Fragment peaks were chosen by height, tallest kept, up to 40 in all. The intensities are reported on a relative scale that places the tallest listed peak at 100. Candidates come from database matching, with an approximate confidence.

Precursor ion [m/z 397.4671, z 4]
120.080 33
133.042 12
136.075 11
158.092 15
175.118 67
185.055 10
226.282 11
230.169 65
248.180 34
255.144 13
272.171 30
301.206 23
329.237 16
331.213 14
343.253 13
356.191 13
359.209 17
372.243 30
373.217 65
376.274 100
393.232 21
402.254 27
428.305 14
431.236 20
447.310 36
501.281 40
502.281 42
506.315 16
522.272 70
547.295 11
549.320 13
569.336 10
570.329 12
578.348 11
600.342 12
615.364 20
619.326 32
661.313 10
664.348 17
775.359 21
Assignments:
| m/z | ion |
|---|---|
| 175.12 | y1+ |
| 272.17 | y2+ |
| 600.34 | y5+ |
| 301.21 | b1+ |
| 372.24 | b2+ |
| 501.28 | b3+ |
| 661.31 | b4+ |
| 775.36 | b5+ |
| 158.09 | y1-NH3+ |
| 255.14 | y2-NH3+ |
| 133.04 | imm. C(cam) |
| 230.17 | cleaved tag |
Rank 1: [TMT6plex]-AAEC[Carbamidomethyl]NIVVTQPR
Certainty: 98%
Formula: C64[13C]4H116N19[15N]O21S
Monoisotopic mass: 1585.8449 Da
Explained intensity: 32%
Backbone bonds with an ion: 8 of 11
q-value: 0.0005
Organism: Homo sapiens
Order not shown by the fragments: I6-V7, V8-Q10

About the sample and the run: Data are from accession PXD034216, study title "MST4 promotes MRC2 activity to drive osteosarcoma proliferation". The sample analysed here came from Homo sapiens. Proteolysis: trypsin. Instrument: Orbitrap Fusion, HCD.